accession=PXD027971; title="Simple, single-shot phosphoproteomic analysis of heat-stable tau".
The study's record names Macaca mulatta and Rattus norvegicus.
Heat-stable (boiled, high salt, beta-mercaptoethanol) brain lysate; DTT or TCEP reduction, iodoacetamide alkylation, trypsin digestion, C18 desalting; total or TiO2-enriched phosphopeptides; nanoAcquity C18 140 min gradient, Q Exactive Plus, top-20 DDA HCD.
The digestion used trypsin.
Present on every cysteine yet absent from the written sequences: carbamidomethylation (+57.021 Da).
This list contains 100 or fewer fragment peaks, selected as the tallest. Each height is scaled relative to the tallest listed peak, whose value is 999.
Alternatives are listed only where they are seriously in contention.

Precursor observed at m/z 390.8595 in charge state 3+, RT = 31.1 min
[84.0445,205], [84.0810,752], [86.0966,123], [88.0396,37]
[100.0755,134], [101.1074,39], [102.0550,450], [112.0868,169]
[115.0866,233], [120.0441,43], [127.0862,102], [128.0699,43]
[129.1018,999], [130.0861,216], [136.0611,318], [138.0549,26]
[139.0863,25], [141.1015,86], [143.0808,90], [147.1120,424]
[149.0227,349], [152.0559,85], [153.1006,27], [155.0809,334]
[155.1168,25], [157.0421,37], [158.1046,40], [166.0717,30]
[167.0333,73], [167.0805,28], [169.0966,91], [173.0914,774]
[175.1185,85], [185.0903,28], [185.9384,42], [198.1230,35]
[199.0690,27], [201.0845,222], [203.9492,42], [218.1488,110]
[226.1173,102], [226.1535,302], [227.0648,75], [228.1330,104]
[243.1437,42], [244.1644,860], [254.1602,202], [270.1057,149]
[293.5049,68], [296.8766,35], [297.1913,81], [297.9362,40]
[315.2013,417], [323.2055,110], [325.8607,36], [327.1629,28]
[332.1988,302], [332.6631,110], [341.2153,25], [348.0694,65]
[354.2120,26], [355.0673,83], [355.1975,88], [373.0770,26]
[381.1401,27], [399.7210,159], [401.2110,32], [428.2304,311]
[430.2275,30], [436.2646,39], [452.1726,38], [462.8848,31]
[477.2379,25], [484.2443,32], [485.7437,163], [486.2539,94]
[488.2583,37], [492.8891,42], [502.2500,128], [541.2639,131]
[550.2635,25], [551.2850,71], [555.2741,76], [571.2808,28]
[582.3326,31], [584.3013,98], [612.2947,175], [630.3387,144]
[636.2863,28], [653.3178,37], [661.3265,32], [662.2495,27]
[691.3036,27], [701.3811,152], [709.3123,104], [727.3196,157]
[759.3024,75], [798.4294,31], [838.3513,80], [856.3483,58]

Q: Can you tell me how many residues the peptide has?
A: 11 residues in total.

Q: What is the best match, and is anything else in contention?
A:
#1 AEDGPAKEEPK [99%]

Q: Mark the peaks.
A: 84.0445 (Imm-E-H2O) | 84.0810 (Imm-K-NH3) | 88.0396 (Imm-D) | 101.1074 (Imm-K) | 102.0550 (Imm-E) | 129.1018 (y1-H2O+) | 130.0861 (y1-NH3+) | 147.1120 (y1+) | 173.0914 (a2+) | 201.0845 (b2+) | 226.1173 (internal GPA) | 226.1535 (y2-H2O+) | 244.1644 (y2+) | 270.1057 (internal DGP) | 297.1913 (internal PAK) | 354.2120 (internal GPAK) | 355.1975 (y3-H2O+) | 399.7210 (y7++) | 428.2304 (y8++) | 452.1726 (b5-H2O+) | 477.2379 (y9-NH3++) | 484.2443 (y4-H2O+) | 485.7437 (y9++) | 502.2500 (y4+) | 541.2639 (y10-H2O++) | 550.2635 (y10++) | 555.2741 (internal PAKEE) | 630.3387 (y5+) | 701.3811 (y6+) | 798.4294 (y7+)

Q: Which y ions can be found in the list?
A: y1, y2, y4, y5, y6, y7, y8, y9 and y10.

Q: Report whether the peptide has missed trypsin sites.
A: Missed cleavage count: 1; located after K7.

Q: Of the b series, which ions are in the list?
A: b2.